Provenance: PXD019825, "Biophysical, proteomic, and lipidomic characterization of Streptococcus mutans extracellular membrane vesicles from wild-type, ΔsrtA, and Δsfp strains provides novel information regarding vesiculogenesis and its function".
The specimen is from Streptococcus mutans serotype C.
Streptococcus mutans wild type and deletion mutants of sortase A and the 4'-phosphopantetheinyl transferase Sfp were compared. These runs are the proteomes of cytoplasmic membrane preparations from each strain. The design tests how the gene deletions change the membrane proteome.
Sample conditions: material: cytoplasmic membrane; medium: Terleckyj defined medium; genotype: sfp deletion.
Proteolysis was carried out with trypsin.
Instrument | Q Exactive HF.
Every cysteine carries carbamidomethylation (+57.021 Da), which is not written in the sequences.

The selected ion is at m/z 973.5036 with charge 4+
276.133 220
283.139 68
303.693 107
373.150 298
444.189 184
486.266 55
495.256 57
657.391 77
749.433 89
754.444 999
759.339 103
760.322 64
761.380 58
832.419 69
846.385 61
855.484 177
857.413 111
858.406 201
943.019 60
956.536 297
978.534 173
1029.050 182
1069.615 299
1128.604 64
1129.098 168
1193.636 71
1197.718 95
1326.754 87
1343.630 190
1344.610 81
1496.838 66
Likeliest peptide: QFNATDVVKLEDFQAQTATTADGIEKLTTPPSNVLK (0.90)
Mods: none
Elemental formula: C171H276N44O59
Theoretical neutral mass: 3889.9949 Da
Mass error: -2.5 ppm
From protein: Phosphoglucomutase (IGS65_002860, A0AAX1K4R5)
Protein's organism: Streptococcus mutans
Order taken from the database: Q1-F2, N3-Q14, A15-Q16, T19-I24, P31-K36
Fragment ions:
657.391: y6
754.444: y7
855.484: y8
956.536: y9
1069.615: y10
1197.718: y11
1326.754: y12
943.019: y18²⁺
978.534: y19²⁺
1029.050: y20²⁺
1128.604: y22²⁺
276.133: b2
373.150: b3-NH3
444.189: b4-NH3
857.413: b8-H2O
858.406: b8-NH3
1343.630: b12-NH3
495.256: int PPSNV
1129.098: y22²⁺ isotope